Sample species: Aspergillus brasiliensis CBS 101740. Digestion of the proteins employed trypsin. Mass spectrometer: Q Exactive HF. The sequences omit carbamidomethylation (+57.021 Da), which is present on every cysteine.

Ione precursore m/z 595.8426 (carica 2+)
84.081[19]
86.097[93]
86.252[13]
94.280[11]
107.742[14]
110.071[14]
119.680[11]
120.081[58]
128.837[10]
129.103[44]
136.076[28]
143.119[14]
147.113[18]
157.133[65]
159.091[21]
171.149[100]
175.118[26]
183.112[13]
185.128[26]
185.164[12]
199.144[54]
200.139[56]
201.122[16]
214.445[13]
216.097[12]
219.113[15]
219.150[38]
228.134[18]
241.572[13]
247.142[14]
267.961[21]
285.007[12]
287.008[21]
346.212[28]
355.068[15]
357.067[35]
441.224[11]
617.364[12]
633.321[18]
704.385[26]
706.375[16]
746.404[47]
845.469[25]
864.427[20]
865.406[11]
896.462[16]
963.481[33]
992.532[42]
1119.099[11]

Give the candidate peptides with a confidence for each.
1. VVFVIDQGVSK, probability 99%

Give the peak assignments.
ion	m/z
y1	147.11
y6	633.32
y7	746.40
y8	845.47
y9	992.53
b2	199.14
b3	346.21
y1-H2O	129.10
a2	171.15
imm. K-NH3	84.08
imm. L/I	86.10
imm. F	120.08

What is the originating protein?
Chromatin remodeling complex subunit (ASPBRDRAFT_193930, A0A1L9UU70), residues 637 to 647.

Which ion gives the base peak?
You are looking at a2 at m/z 171.149, which corresponds to the first 2 residues (VV), charge 1+, minus CO.